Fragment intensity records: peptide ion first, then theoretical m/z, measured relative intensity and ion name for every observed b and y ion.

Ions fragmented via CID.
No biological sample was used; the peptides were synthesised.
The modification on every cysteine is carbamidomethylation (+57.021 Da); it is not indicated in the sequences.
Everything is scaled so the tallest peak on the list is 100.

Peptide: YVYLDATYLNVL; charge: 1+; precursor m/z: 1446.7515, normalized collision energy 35
826.398 3 b7
989.461 8 b8
1102.546 14 b9
1184.620 7 y10
1216.589 13 b10
1315.657 100 b11

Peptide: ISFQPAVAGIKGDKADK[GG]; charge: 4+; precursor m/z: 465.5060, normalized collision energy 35
201.123 3 b2
288.161 3 y4++
330.186 1 y8+++
349.193 1 y9+++
372.872 17 y10+++
405.895 14 y11+++
438.233 2 y7++
447.220 2 y3
476.250 11 b4
494.775 3 y8++
504.611 1 y14+++
523.285 42 y9++
553.634 22 y15+++
558.804 67 y10++
573.303 8 b5
582.644 11 y16+++
608.338 100 y11++
644.340 18 b6
692.383 12 y13++
743.409 6 b7
756.412 3 y14++

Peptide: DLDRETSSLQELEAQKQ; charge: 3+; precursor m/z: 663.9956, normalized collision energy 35
275.171 9 y2
403.230 3 y3
474.267 8 y4
487.251 2 y8++
500.246 7 b4
509.246 4 b9++
543.793 1 y9++
573.275 10 b10++
587.309 3 y10++
603.310 10 y5
629.289 7 b5
630.825 2 y11++
637.797 19 b11++
694.339 20 b12++
716.394 5 y6
730.337 3 b6
745.870 9 y13++
758.860 27 b13++
794.378 18 b14++
817.369 3 b7
845.436 4 y7
858.408 69 b15++
881.434 1 y15++
904.401 4 b8
922.455 100 b16++
973.495 2 y8
1017.485 6 b9
1145.543 3 b10
1274.586 3 b11
1387.670 2 b12
1516.713 1 b13

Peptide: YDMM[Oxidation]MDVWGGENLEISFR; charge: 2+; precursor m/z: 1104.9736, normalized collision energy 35
322.187 2 y2
409.219 30 y3
410.138 9 b3
522.303 20 y4
532.772 1 y9++
557.173 3 b4
651.346 24 y5
654.323 2 y11++
688.214 4 b5
703.857 2 y12++
764.430 7 y6
803.241 8 b6
878.473 20 y7
902.309 29 b7
965.928 4 y16++
1007.516 9 y8
1023.442 3 y17++
1064.537 63 y9
1088.389 53 b8
1121.559 100 y10
1145.410 8 b9
1202.432 5 b10
1307.638 93 y11
1331.474 6 b11
1406.706 14 y12
1445.517 2 b12
1521.733 14 y13
1558.601 12 b13
1652.774 3 y14
1687.644 6 b14
1800.728 11 b15
1887.760 2 b16

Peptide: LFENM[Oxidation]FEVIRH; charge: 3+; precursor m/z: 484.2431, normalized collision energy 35
156.077 2 y1
261.160 15 b2
262.669 4 y4++
312.178 3 y2
390.202 1 b3
400.724 2 y6++
425.262 7 y3
524.330 8 y4
531.263 11 y8++
595.785 100 y9++
648.326 3 b10++
651.281 4 b5
653.373 3 y5
669.319 69 y10++
798.349 2 b6
800.441 2 y6
927.392 2 b7

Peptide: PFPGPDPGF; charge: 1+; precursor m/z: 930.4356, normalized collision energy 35
320.160 3 y3
532.240 3 y5
589.262 1 y6
611.282 24 b6
686.314 100 y7
765.357 3 b8
833.383 3 y8

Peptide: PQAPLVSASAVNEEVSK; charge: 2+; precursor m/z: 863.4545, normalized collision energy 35
297.156 26 b3
333.213 2 y3
394.208 2 b4
438.227 1 y8++
462.256 5 y4
481.743 1 y9++
507.293 8 b5
560.778 2 y11++
591.298 4 y5
606.361 32 b6
610.312 1 y12++
666.854 2 y13++
693.393 11 b7
705.341 17 y6
715.380 8 y14++
750.899 35 y15++
764.430 10 b8
804.410 13 y7
814.928 4 y16++
851.462 9 b9
875.447 11 y8
922.499 4 b10
962.479 33 y9
1021.568 8 b11
1033.516 28 y10
1120.548 100 y11
1135.611 3 b12
1219.616 23 y12
1264.653 4 b13
1332.701 5 y13
1393.696 4 b14
1429.753 99 y14
1492.764 5 b15
1500.790 30 y15
1579.796 2 b16

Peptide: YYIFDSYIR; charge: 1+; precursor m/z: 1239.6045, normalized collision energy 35
538.298 100 y4
587.286 1 b4
653.325 2 y5
702.313 3 b5
789.345 1 b6
913.478 4 y7
952.409 3 b7
1065.493 4 b8
1076.541 4 y8

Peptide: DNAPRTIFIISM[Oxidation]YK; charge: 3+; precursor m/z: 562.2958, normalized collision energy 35
229.109 3 y3++
230.077 10 b2
301.114 7 b3
310.176 5 y2
328.162 2 b6++
329.167 14 y5++
384.704 13 b7++
385.709 19 y6++
398.167 1 b4
457.212 14 y3
458.238 26 b8++
459.244 38 y7++
514.780 50 b9++
515.786 37 y8++
544.244 100 y4
554.268 9 b5
571.322 15 b10++
614.838 12 b11++
644.360 3 y10++
655.316 8 b6
657.328 76 y5
688.356 9 b12++
692.886 66 y11++
728.405 45 y12++
768.400 26 b7
769.887 18 b13++
770.412 41 y6
785.427 2 y13++
915.468 24 b8
917.480 22 y7
1028.552 15 b9
1030.564 2 y8

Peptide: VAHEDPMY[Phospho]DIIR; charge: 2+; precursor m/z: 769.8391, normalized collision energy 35
288.203 2 y2
308.172 11 b3
390.671 4 b7++
401.287 10 y3
437.214 11 b4
445.696 2 y6++
494.222 2 y7++
516.314 5 y4
551.736 5 y8++
552.241 49 b5
569.699 3 b9++
616.257 2 y9++
626.241 4 b10++
649.294 5 b6
682.783 5 b11++
684.786 67 y10++
720.305 31 y11++
759.344 7 y5
780.334 2 b7
890.384 4 y6
987.437 100 y7
1023.364 3 b8
1102.464 35 y8
1138.391 6 b9
1231.506 7 y9
1251.475 4 b10
1364.559 8 b11

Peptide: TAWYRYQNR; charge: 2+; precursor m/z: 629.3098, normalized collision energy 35
289.162 9 y2
359.171 22 b3
368.696 4 y5++
417.220 17 y3
450.228 17 y6++
522.235 13 b4
543.267 35 y7++
578.786 22 y8++
580.284 100 y4
678.336 35 b5
841.399 13 b6
899.448 4 y6
969.458 30 b7
1083.501 65 b8
1085.528 9 y7

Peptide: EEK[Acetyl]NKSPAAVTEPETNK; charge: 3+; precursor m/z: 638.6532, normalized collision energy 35
261.156 1 y2
294.653 4 y5++
359.174 1 y6++
362.203 2 y3
409.698 12 y7++
429.198 6 b3
459.232 12 y8++
463.733 5 b8++
491.246 4 y4
494.751 4 y9++
499.251 13 b9++
543.241 1 b4
548.785 40 b10++
578.796 14 y11++
588.299 100 y5
599.309 19 b11++
622.312 2 y12++
663.830 22 b12++
671.336 2 b5
686.359 1 y13++
717.341 32 y6
743.381 4 y14++
758.368 5 b6
776.878 2 b14++
818.389 90 y7
827.402 3 b15++
828.434 5 y15++
884.423 5 b16++
917.457 17 y8
926.458 4 b8
988.495 7 y9
997.495 5 b9
1059.532 1 y10
1096.563 5 b10

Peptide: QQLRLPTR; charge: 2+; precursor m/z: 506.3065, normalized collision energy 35
175.119 82 y1
276.167 9 y2
373.219 91 y3
378.248 18 y6++
419.251 18 b7++
442.277 27 y7++
486.303 100 y4
526.310 27 b4
639.394 27 b5
736.446 9 b6
755.489 9 y6
837.494 91 b7
883.547 18 y7

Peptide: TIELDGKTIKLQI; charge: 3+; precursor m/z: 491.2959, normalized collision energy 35
215.139 12 b2
251.173 3 y4++
344.182 2 b3
358.239 3 y6++
429.732 2 b8++
450.797 39 y8++
457.266 5 b4
501.340 3 y4
508.311 5 y9++
564.853 16 y10++
572.293 11 b5
606.864 5 b11++
614.424 6 y5
629.314 100 b6
670.893 20 b12++
685.916 22 y12++
715.471 6 y6
757.409 3 b7